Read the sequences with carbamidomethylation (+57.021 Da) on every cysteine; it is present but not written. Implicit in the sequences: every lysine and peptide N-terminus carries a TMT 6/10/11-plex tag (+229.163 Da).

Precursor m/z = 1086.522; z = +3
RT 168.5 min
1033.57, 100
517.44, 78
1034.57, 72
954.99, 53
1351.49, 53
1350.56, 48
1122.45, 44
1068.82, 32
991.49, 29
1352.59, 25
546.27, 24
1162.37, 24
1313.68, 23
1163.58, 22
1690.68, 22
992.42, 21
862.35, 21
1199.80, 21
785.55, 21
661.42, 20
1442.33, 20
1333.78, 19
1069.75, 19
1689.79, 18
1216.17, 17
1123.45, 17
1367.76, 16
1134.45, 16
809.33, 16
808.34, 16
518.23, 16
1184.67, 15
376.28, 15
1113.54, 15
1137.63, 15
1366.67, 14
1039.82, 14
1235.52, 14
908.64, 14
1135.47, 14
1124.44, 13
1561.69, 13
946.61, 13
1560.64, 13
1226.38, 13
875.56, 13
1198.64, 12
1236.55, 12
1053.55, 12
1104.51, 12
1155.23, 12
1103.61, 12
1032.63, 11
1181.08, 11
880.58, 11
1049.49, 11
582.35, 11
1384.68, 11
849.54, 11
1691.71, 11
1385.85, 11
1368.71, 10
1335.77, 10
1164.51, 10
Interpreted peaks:
* 376.28 = y1 +K
* 546.27 = y3 +GL
* 661.42 = y4 +D
* 808.34 = y5 +F
* 1033.57 = y8 +PGA
* 517.44 = y8++
* 1366.67 = y11 +GFE
* 1039.82 = y18++
* 862.35 = b5
* 991.49 = b6 +E
* 1122.45 = b7 +M
* 1350.56 = b10 +GGN
* 1560.64 = b12 +PL
* 1689.79 = b13 +E
* 1384.68 = b24++
* 1104.51 = b7-H2O
* 1103.61 = b18-H2O++
* 1216.17 = b21-H2O++
* 992.42 = b6 isotope
* 1034.57 = y8 isotope
* 1123.45 = b7 isotope
* 1561.69 = b12 isotope
* 1690.68 = b13 isotope
Call: NMNCIEMGGNPLENSGFEPGAFDGLK selected as M+1, 0.60; else NMNCIEMGGNPLEN(deam)SGFEPGAFDGLK, 0.05; else NMNCIEMGGN(deam)PLENSGFEPGAFDGLK, 0.05; else other, 0.30
Precursor neutral mass: 3256.544 Da (M+1 peak)

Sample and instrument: Organism: Homo sapiens. Digestion enzyme: trypsin. The fragmentation method was CID, and the measurements were made on Orbitrap Fusion. MS2 resolution: low (0.5 m/z tolerance).